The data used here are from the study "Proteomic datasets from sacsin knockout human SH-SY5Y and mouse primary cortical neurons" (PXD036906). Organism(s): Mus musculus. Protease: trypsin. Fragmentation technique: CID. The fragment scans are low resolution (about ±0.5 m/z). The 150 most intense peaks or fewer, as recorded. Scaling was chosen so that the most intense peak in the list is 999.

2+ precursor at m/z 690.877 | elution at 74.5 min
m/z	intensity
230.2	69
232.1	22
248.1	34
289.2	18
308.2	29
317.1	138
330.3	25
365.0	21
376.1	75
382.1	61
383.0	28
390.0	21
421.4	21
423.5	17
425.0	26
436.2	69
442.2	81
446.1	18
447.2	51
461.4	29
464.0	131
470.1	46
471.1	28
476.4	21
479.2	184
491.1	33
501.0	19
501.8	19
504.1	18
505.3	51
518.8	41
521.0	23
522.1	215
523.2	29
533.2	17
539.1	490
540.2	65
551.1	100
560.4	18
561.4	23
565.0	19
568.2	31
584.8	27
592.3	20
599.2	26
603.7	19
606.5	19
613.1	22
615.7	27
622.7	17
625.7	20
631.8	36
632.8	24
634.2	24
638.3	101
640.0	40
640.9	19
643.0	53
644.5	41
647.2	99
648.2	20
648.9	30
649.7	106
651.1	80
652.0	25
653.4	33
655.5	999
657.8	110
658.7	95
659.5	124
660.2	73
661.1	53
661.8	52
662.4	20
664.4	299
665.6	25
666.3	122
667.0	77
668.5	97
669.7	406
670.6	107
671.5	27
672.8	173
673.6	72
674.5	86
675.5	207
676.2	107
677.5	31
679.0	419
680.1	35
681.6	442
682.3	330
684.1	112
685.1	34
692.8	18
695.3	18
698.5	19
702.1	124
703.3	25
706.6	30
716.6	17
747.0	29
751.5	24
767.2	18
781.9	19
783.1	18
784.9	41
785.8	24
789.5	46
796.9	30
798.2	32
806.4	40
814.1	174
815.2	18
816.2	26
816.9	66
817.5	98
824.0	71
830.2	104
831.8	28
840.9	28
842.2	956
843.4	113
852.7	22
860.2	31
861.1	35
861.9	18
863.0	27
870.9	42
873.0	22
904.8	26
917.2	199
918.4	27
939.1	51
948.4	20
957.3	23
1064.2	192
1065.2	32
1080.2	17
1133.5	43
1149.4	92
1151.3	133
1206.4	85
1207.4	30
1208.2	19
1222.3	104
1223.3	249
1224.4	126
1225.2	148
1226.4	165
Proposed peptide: [TMT6plex]-SFSQYPPLGR (prob. 0.99)
Chemical formula: C61[13C]4H98N15[15N]O17
Theoretical neutral mass: 1379.7400 Da
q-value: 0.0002
Organism: Mus musculus
Precursor neutral mass: 1379.739 Da
Stretches of unproven order: P7-L8
What each peak is:
b1	317.1
y4	442.2
b2	464.0
y5-NH3	522.1
y5	539.1
y5 isotope	540.2
b3	551.1
a4	651.1
b4	679.0
b4 isotope	680.1
precursor-H2O++	681.6
y6	702.1
y7	830.2
b5	842.2
y8	917.2
y9	1064.2
y9 isotope	1065.2
b8	1149.4
b9	1206.4
b9 isotope	1207.4